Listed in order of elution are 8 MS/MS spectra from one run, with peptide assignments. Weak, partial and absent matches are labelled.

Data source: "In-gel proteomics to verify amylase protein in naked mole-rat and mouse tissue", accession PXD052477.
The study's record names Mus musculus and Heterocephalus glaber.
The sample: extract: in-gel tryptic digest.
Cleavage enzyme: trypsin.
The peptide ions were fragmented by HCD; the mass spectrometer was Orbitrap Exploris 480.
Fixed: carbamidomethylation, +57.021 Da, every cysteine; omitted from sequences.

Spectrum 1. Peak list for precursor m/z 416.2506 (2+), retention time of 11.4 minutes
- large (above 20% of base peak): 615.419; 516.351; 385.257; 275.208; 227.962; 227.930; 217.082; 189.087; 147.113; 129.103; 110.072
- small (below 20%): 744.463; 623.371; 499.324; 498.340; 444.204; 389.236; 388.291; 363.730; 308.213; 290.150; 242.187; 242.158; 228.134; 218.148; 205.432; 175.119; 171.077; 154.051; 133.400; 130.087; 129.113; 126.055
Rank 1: SEVQLKK, 98%
Explained intensity: 68% | Bonds covered: 6 of 6
Peak annotations:
y1-H2O	129.103
y1-NH3	130.087
y1	147.113
a2	189.087
b2	217.082
int. VQ	228.134
int. LK	242.187
y2	275.208
y5^2	308.213
y6-H2O^2	363.730
y3	388.291
y4-H2O	498.340
y4-NH3	499.324
y4	516.351
y5	615.419
y6	744.463

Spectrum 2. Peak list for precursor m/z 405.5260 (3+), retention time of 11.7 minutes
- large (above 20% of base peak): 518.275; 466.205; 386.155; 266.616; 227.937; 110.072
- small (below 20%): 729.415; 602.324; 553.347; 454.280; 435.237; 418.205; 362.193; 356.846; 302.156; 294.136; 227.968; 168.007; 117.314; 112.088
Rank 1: HQAEM[+15.9949]ALNER, 55%
Peak annotations:
imm H	110.072
imm R-NH3	112.088
y3	418.205
b4	466.205
y5	602.324

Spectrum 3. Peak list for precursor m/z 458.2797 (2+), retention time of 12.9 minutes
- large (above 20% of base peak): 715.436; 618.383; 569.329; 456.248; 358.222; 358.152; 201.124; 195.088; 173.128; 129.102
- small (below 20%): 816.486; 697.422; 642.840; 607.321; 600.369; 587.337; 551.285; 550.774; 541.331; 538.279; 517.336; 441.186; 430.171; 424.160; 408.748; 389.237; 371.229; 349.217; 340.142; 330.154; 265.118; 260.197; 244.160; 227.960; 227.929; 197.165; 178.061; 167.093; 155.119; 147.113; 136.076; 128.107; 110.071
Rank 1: VTPTKELK, 99%
Explained intensity: 51% | Bonds covered: 7 of 7
Peak annotations:
y1-H2O	129.102
y1	147.113
a2	173.128
b2	201.124
y2	260.197
y6-H2O^2	349.217
y6^2	358.222
y3-H2O	371.229
y3	389.237
y7^2	408.748
int. PTKE	456.248
y4	517.336
int. PTKEL	569.329
y5-H2O	600.369
y5	618.383
y6-H2O	697.422
y6	715.436
y7	816.486

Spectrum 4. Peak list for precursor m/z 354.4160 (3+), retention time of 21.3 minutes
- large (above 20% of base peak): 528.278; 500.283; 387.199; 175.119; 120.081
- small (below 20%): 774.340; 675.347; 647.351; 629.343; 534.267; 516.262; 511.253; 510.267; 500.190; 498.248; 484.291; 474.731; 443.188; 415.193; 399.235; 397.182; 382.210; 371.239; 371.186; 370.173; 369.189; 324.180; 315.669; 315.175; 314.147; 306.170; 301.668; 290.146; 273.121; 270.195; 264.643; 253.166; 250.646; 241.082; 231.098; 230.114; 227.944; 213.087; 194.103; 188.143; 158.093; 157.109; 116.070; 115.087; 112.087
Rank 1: no peptide assigned

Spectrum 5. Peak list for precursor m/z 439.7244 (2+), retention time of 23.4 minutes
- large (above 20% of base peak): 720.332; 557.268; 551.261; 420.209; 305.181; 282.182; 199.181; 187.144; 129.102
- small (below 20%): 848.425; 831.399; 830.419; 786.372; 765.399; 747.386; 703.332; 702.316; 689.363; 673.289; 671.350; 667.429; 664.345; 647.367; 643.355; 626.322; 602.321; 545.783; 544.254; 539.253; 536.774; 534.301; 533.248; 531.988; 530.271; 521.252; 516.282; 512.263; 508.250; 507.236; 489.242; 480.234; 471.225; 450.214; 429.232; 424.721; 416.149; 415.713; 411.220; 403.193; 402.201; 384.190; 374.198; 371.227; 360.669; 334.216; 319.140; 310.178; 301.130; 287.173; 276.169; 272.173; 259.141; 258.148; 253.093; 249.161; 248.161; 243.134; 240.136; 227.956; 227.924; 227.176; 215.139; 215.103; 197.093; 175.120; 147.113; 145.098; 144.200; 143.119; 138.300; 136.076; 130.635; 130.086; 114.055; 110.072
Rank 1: not identified
Seems to contain ions of: LILEKYHDGTK [z=3] - y1 147.113, b2 227.176, y2 248.161, y3 305.181, y4 420.209, y5 557.268, y6 720.332, y7 848.425

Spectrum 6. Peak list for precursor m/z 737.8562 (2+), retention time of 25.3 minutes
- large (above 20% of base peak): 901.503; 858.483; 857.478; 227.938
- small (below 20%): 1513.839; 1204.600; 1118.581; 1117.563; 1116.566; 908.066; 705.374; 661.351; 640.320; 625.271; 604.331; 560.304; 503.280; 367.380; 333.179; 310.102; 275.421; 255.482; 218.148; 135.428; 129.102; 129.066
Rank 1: unidentified

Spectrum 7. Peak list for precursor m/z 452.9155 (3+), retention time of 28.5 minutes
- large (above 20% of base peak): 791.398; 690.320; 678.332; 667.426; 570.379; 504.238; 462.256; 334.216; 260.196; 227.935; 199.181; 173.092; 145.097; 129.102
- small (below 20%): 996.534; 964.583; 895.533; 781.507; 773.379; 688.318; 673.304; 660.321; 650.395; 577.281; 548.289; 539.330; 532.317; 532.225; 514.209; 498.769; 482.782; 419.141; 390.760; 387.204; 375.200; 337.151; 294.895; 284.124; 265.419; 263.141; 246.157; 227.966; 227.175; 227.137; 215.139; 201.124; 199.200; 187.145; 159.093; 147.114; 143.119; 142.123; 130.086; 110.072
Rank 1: not identified

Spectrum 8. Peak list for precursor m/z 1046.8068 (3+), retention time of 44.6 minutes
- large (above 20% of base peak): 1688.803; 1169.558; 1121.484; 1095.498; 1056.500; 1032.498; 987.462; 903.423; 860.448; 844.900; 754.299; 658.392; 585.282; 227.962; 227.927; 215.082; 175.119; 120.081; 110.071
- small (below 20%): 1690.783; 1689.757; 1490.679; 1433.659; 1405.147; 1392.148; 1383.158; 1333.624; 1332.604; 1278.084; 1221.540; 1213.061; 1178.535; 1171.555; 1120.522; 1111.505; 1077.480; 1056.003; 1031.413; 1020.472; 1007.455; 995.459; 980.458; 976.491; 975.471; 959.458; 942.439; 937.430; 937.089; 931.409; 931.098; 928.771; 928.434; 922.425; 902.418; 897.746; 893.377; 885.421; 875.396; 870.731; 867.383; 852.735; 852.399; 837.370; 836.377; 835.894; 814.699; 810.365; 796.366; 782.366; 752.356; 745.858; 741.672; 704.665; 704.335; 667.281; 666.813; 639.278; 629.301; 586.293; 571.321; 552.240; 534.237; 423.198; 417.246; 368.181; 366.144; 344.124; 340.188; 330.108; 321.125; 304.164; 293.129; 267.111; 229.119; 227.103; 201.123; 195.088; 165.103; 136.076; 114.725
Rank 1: no reliable match